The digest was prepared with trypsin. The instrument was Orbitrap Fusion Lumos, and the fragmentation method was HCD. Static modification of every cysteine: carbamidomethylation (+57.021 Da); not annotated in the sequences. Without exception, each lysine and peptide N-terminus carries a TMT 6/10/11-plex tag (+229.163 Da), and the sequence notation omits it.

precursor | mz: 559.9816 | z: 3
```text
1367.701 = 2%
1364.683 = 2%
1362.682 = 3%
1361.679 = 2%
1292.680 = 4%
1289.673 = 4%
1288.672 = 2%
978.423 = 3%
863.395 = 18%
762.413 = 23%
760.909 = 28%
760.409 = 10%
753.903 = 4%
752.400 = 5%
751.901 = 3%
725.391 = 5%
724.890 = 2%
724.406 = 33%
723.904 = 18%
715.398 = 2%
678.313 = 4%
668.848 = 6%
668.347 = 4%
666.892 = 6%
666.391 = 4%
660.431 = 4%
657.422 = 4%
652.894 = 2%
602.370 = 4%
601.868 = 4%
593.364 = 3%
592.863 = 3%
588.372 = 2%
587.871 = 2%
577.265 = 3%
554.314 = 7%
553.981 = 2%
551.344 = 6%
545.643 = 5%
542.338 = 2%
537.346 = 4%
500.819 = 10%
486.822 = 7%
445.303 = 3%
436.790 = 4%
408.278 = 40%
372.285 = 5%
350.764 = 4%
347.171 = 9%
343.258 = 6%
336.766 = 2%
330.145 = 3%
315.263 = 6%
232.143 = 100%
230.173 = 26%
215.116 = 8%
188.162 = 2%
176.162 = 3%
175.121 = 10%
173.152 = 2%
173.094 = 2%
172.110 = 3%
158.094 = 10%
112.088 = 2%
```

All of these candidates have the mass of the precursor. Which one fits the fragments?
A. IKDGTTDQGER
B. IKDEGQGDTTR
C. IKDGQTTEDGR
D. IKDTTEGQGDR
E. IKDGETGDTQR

Candidate C. Number of matched b and y ions: 9 for A, 8 for B, 17 for C, 10 for D and 9 for E.

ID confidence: 0.99
Ion assignments: {"112.088": "imm R-NH3", "158.094": "y1-NH3", "175.121": "y1", "215.116": "y2-NH3", "230.173": "intact tag", "232.143": "y2", "315.263": "a1", "330.145": "y3-NH3", "343.258": "b1", "347.171": "y3", "350.764": "b2(2+)", "408.278": "b3(2+)", "436.790": "b4(2+)", "500.819": "b5(2+)", "542.338": "b6-H2O(2+)", "551.344": "b6(2+)", "553.981": "precursor-H2O(3+)", "554.314": "precursor-NH3(3+)", "577.265": "y5", "592.863": "b7-H2O(2+)", "593.364": "b7-H2O(2+)+i", "601.868": "b7(2+)", "602.370": "b7(2+)+i", "666.391": "b8(2+)", "666.892": "b8(2+)+i", "668.347": "y10(2+)", "668.848": "y10(2+)+i", "678.313": "y6", "723.904": "b9(2+)", "863.395": "y8", "978.423": "y9"}